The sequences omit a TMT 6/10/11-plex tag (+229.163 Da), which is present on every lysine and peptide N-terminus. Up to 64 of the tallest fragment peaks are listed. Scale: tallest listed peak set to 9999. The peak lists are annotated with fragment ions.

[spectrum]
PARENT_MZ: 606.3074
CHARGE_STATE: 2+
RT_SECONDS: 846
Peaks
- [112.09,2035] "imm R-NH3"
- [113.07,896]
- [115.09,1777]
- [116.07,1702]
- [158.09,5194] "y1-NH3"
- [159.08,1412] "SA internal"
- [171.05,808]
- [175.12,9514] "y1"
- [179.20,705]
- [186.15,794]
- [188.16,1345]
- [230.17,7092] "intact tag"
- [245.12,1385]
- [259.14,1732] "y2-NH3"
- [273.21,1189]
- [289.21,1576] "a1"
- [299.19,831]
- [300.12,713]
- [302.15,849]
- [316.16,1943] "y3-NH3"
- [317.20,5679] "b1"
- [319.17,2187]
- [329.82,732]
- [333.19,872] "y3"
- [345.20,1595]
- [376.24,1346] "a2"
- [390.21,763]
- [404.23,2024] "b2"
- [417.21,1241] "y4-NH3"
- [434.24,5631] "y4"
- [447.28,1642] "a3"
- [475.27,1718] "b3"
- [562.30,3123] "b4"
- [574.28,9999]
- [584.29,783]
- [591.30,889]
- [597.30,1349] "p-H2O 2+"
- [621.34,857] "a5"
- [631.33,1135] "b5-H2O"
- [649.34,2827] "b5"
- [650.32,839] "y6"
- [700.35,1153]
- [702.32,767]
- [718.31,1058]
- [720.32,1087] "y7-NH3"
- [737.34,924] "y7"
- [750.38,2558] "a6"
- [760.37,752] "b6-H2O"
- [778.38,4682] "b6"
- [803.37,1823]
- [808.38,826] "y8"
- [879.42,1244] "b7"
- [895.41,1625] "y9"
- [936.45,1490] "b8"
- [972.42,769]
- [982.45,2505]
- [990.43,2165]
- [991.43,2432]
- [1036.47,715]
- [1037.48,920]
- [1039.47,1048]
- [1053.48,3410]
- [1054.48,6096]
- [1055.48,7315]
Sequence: SSASSETGTR (prob. 99%)
Formula: C44[13C]4H83N14[15N]O21 | Calculated monoisotopic mass: 1210.5992 Da | Mass error: +0.8 ppm | Intensity explained: 55% | Backbone bonds with an ion: 9 of 9 | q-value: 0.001 | From protein: Scaffold attachment factor B1 (SAFB, Q15424) | Position in protein: 20-29 | Organism: Homo sapiens | Specificity: one end was not made by the enzyme | Residues whose order the peaks leave open: none

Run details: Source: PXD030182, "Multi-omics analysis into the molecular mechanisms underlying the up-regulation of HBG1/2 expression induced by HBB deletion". Sample origin: Homo sapiens. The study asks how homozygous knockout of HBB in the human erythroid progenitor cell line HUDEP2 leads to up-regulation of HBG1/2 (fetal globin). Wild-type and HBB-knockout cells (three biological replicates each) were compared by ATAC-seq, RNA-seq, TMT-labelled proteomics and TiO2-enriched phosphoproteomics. Conditions of this sample: strain: HUDEP2; material: cells; mixed conditions: wild type and HBB knockout. Peptides were generated by digestion with trypsin. MS2 spectra: HCD, acquired on LTQ Orbitrap.